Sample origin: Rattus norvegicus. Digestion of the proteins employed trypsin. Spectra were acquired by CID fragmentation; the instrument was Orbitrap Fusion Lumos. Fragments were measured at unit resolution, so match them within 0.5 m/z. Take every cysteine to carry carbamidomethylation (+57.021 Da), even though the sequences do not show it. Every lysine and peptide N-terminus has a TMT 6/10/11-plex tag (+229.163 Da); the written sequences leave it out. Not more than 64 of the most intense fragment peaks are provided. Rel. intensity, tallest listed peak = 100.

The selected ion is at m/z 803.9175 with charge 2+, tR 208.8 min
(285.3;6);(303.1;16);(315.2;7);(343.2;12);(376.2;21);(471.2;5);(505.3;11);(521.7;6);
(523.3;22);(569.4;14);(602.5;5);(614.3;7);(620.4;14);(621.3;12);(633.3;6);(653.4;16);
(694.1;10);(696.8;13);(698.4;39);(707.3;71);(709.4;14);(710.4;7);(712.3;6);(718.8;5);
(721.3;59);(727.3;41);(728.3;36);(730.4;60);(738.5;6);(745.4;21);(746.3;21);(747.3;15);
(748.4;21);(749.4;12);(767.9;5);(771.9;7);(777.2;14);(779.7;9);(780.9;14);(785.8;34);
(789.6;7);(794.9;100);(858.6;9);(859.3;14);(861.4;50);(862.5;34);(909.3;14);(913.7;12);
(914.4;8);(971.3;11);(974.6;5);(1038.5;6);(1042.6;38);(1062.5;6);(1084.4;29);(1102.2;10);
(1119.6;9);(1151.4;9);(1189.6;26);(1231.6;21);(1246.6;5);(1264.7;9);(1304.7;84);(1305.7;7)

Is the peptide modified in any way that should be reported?
No modifications to list.

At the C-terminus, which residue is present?
The residue is phenylalanine (F).

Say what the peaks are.
303.1 is y2 | 315.2 is a1 | 343.2 is b1 | 569.4 is b3 | 698.4 is b4 | 721.3 is b10^2 | 794.9 is p-18^2 | 909.3 is y7 | 1038.5 is y8 | 1042.6 is b7 | 1151.4 is y9 | 1189.6 is b8 | 1246.6 is y10-18 | 1304.7 is b9 | 1305.7 is b9 13C

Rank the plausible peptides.
LLLESQEFDHF - very high

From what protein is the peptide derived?
2-oxoadipate dehydrogenase complex component E1 (Dhtkd1, Q4KLP0), residues 169 to 179.

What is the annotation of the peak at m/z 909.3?
You are looking at y7 at m/z 909.3, which corresponds to the last 7 residues (SQEFDHF), charge 1+.